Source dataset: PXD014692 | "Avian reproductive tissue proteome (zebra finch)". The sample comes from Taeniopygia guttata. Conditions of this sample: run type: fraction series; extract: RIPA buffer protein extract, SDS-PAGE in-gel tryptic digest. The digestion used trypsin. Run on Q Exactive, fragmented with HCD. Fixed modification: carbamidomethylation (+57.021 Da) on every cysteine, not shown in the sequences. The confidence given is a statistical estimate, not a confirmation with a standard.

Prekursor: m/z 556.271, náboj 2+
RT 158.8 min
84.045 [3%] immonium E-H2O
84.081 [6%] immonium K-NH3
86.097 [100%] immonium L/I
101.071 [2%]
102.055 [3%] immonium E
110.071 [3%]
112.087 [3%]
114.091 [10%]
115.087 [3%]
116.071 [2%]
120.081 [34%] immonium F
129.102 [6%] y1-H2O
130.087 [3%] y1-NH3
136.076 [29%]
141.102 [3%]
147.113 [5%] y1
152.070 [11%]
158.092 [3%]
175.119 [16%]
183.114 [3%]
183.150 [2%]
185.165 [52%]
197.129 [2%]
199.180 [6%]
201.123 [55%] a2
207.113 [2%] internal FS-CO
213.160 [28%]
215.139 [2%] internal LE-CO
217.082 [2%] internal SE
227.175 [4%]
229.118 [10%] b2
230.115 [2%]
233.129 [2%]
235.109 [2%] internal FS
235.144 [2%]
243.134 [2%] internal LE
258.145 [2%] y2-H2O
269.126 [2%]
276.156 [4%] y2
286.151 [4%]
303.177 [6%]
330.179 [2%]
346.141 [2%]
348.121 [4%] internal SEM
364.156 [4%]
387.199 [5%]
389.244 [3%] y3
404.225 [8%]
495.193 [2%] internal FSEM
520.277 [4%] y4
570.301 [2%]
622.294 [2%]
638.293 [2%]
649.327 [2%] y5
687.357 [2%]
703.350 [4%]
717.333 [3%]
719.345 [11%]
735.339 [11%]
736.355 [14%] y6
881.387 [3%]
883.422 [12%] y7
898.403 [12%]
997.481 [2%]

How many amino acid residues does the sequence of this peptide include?
Its length is 9 residues.

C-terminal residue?
Lysine, K.

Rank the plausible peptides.
  DLFSEMLEK (prob. 0.99)

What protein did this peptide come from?
Intraflagellar transport protein 27 homolog (IFT27, A0A674HRZ3), residues 118 to 126.